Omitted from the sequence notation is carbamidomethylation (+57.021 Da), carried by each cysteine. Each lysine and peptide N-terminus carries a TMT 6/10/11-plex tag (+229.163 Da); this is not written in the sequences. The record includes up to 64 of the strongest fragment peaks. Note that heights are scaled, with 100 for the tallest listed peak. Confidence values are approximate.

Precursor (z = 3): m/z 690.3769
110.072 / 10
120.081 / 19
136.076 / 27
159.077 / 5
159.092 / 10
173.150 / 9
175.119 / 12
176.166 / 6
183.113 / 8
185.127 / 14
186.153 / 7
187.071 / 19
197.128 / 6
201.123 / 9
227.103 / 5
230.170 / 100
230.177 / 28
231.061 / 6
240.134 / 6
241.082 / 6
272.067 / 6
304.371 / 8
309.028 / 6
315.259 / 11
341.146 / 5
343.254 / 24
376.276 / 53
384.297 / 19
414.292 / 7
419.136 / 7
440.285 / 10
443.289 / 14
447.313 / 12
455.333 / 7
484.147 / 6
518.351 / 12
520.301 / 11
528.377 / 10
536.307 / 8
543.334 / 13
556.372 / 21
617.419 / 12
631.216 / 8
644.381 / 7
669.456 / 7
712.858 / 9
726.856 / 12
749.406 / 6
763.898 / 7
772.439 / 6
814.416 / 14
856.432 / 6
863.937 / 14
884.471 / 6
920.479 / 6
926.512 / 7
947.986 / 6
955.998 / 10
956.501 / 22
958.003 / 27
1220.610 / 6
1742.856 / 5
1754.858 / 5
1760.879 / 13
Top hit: LAETQEEISAEVAAK, carrying a sodium ion in place of a proton (+21.982 Da) at an undetermined site - strong
Marked peaks:
230.170 tag ion
376.276 y(1)
343.254 b(1)
863.937 y(14)(2+)
543.334 b(3)
447.313 y(2)
518.351 y(3)
617.419 y(4)
315.259 a(1)
520.301 y(8)(2+)
763.898 y(12)(2+)
926.512 y(7)
414.292 b(2)
644.381 b(4)
772.439 b(5)

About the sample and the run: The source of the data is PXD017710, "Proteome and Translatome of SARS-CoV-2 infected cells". Organism(s): Homo sapiens. The sample: run type: fraction series; material: cells; fraction: 2. Digested with trypsin. Instrument and fragmentation method: Q Exactive HF, HCD.